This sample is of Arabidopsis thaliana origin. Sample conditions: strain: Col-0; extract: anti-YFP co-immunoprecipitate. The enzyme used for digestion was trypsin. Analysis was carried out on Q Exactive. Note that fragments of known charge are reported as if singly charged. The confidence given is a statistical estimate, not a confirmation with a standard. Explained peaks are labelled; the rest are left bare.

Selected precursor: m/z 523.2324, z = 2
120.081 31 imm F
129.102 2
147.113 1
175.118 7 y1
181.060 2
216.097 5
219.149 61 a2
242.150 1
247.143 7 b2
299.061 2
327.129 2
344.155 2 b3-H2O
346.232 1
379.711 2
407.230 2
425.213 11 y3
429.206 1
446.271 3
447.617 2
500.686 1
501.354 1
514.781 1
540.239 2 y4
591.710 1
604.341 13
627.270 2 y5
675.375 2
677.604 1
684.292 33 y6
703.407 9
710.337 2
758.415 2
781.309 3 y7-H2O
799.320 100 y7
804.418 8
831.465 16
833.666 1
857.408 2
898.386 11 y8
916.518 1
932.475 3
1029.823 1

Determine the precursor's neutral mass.
The neutral mass is 1044.450 Da, from (m/z − 1.00728) × 2.

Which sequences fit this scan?
FVDGSDSYR
Est. probability: 0.99

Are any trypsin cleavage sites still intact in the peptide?
No missed cleavages.

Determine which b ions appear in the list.
b2.